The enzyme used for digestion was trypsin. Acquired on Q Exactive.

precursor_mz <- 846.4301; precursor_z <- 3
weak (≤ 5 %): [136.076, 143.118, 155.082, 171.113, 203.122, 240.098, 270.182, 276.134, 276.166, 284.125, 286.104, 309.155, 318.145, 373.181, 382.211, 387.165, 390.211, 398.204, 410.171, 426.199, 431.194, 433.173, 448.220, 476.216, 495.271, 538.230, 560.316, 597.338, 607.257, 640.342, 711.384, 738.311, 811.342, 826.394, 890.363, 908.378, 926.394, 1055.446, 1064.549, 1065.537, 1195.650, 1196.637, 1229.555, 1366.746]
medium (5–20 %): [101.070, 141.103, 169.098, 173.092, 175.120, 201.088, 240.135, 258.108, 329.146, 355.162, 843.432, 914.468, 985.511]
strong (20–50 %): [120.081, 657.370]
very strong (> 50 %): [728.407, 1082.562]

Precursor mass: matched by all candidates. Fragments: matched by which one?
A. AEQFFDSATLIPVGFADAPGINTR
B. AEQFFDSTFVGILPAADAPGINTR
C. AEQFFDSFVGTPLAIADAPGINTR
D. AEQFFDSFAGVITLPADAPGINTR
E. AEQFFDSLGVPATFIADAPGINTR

B - AEQFFDSTFVGILPAADAPGINTR. A count of matched b and y ions gives 12 for A, 17 for B, 13 for C, 12 for D and 12 for E.

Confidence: 99%
Fragment annotation: {"101.07": "imm(Q)", "120.08": "imm(F)", "141.10": "internal PA-CO", "143.12": "internal GI-CO", "155.08": "internal PG", "169.10": "internal PA", "171.11": "internal GI", "173.09": "a2", "175.12": "y1", "201.09": "b2", "240.10": "internal EQ-H2O", "240.14": "internal PAA", "258.11": "internal EQ", "270.18": "internal VGI", "276.13": "internal QF", "276.17": "y2", "284.13": "internal DAP", "329.15": "b3", "355.16": "internal PAAD", "373.18": "y3-NH3", "382.21": "internal PGIN", "390.21": "y3", "410.17": "internal FFD", "426.20": "internal PAADA", "448.22": "a4", "476.22": "b4", "538.23": "internal QFFD", "560.32": "y5", "640.34": "y6-NH3", "657.37": "y6", "711.38": "y7-NH3", "728.41": "y7", "738.31": "b6", "843.43": "y8", "908.38": "b8-H2O", "914.47": "y9", "926.39": "b8", "985.51": "y10", "1055.45": "b9-H2O", "1064.55": "y11-H2O", "1065.54": "y11-NH3", "1082.56": "y11", "1195.65": "y12", "1229.56": "b11"}